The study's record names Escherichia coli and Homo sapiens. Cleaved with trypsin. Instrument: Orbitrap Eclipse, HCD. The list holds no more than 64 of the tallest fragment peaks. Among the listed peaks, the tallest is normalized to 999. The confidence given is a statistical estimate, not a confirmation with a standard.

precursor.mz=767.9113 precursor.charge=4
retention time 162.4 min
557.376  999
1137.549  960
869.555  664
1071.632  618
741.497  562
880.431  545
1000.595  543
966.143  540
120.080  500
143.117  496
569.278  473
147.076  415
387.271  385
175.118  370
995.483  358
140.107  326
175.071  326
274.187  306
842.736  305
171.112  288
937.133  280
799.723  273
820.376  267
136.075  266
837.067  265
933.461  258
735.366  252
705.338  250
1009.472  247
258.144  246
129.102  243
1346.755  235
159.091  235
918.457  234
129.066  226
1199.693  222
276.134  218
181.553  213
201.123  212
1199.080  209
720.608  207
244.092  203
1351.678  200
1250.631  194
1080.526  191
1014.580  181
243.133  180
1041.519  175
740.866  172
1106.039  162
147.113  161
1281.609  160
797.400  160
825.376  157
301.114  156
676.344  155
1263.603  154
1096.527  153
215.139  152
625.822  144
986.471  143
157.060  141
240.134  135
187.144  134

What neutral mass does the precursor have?
The calculation (m/z − 1.00728) × 4 returns 3067.616 Da.

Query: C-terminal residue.
The residue is arginine (R).

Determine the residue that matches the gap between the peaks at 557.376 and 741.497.
Spacing 184.121 -> lysine (K) with propionylation, residue mass 184.121.

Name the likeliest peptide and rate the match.
AVTGYKDPYTGQQISLFQAMQK[Propionyl]GLIVR - 0.90

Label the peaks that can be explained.
120.080 → F immonium
136.075 → Y immonium
143.117 → a2
171.112 → b2
175.118 → y1
201.123 → internal-VT
240.134 → internal-VTG-H2O
258.144 → internal-VTG
274.187 → y2
276.134 → internal-FQ
387.271 → y3
557.376 → y5
705.338 → b13 2+
735.366 → b7
741.497 → y6
869.555 → y7
995.483 → b9
1000.595 → y8
1071.632 → y9
1096.527 → b10
1199.693 → y10
1263.603 → b12-H2O
1281.609 → b12
1346.755 → y11

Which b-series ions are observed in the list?
b2, b7, b9, b10, b12 and b13.

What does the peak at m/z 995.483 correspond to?
The peak at m/z 995.483 is b9: the first 9 residues (AVTGYKDPY), charge 1+.